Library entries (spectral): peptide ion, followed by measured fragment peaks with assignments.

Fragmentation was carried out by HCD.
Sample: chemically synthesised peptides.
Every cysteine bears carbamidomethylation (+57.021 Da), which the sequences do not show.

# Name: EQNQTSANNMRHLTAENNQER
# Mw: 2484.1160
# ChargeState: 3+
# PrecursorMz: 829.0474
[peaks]
{102.054, 6} a1
{129.066, 20}
{147.076, 7}
{175.119, 11} y1
{212.103, 9}
{223.070, 7}
{240.098, 35} b2-H2O
{241.079, 8} b2-NH3
{243.109, 15} internal QN
{258.109, 20} b2
{337.115, 8}
{354.141, 22} b3-H2O
{371.168, 19} internal QNQ
{372.151, 8} b3
{465.174, 6}
{482.202, 9} b4-H2O
{566.222, 9}
{583.249, 10} b5-H2O
{606.291, 6} y10^2
{660.306, 12} y5
{684.336, 9} y11^2
{688.792, 6}
{697.303, 12} b12-H2O^2
{699.659, 8}
{706.306, 6} b12^2
{732.003, 7}
{732.328, 10}
{737.671, 7}
{743.340, 8}
{749.862, 11} y12^2
{762.849, 7} b13^2
{763.352, 7} b13^2 M+1
{780.355, 9}
{789.353, 9} y6
{790.020, 7}
{790.365, 10}
{806.024, 10}
{806.884, 12} y13^2
{811.363, 13}
{811.698, 27}
{817.050, 9}
{817.371, 50}
{823.045, 50} p-H2O^3
{823.377, 88} p-NH3^3
{855.397, 8} y14-NH3^2
{860.390, 16} y7
{863.906, 23} y14^2
{899.425, 40} y15^2
{934.424, 10} y16-NH3^2
{934.925, 14} y16-NH3^2 M+1
{942.943, 90} y16^2
{944.432, 21}
{961.432, 48} y8
{984.459, 6} y17-H2O^2
{984.957, 21} y17-NH3^2
{993.466, 100} y17^2
{1048.984, 18} y18-NH3^2
{1057.497, 31} y18^2
{1074.521, 11} y9
{1096.996, 6}
{1097.500, 9}
{1106.010, 16} y19-NH3^2
{1114.519, 80} y19^2
{1211.572, 9} y10
$$$$
Assignment confidence: very high, 99%

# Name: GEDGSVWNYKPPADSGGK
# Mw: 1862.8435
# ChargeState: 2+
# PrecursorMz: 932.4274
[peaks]
{102.054, 3} E immonium
{129.102, 23} y1-H2O
{130.086, 4} y1-NH3
{136.075, 3} Y immonium
{141.065, 3}
{147.112, 5} y1
{159.076, 6} a2
{159.091, 12} W immonium
{169.097, 2} internal PA
{173.055, 3} internal DG
{175.118, 3}
{178.204, 2}
{186.123, 4} y2-H2O
{187.071, 9} b2
{201.087, 3}
{204.134, 7} y2
{209.091, 6}
{213.122, 4}
{226.119, 3}
{227.101, 2}
{229.117, 2}
{241.117, 3}
{242.076, 7} internal DGS-H2O
{250.117, 5} internal NY-CO
{260.087, 6} internal DGS
{261.156, 8} y3
{266.149, 4} internal PPA
{278.114, 4} internal NY
{284.094, 5}
{284.124, 3} internal PAD
{292.164, 6} internal YK
{299.098, 3}
{301.128, 9} internal WN
{302.096, 5} b3
{313.152, 3}
{330.176, 2} y4-H2O
{338.182, 5}
{341.145, 4}
{344.108, 3}
{348.187, 20} y4
{353.106, 2}
{356.143, 4}
{371.116, 2}
{381.177, 20} internal PPAD
{410.130, 3}
{413.167, 4}
{428.142, 5} b5-H2O
{446.153, 4} b5
{463.212, 9} y5
{464.187, 4}
{468.209, 7} internal PPADS
{482.186, 2}
{499.213, 3}
{503.210, 4}
{527.211, 4} b6-H2O
{534.251, 6} y6
{600.261, 18}
{613.293, 5} y7-H2O
{631.303, 30} y7
{710.347, 16} y8-H2O
{728.356, 100} y8
{856.453, 8} y9
{900.940, 7}
{1019.527, 3} y10
$$$$
Assignment confidence: very high, 99%